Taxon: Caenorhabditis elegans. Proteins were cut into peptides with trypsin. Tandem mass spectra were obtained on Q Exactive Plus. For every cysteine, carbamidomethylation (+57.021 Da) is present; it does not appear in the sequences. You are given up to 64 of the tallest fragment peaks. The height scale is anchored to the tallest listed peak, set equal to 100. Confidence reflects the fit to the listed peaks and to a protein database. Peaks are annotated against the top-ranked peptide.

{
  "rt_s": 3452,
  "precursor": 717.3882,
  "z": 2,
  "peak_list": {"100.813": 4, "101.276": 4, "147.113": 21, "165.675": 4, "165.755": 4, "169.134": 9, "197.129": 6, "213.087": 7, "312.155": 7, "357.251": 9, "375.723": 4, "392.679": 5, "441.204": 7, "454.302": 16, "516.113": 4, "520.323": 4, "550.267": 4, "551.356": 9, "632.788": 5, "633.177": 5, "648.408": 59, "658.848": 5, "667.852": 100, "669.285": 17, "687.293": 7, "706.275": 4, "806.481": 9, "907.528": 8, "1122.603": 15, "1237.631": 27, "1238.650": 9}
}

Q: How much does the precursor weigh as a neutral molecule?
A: By the relation M = (m/z − 1.00728) × 2, M is 1432.762 Da.

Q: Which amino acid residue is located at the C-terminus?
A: K, that is, lysine.

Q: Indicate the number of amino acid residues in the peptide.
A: Number of residues: 15.

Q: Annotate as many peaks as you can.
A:
* 147.113 = y1 +K
* 357.251 = y3 +PL
* 454.302 = y4 +P
* 551.356 = y5 +P
* 648.408 = y6 +P
* 806.481 = y8 +GT
* 907.528 = y9 +T
* 1122.603 = y12 +GSA
* 1237.631 = y13 +N(deam)
* 667.852 = y14^2 +P
* 197.129 = b2 +VP
* 312.155 = b3 +N(deam)
* 658.848 = y14-H2O^2
* 169.134 = a2
* 213.087 = int. PN(deam)

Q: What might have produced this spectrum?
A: VPN(deam)GSATGTPPPPLK, 99%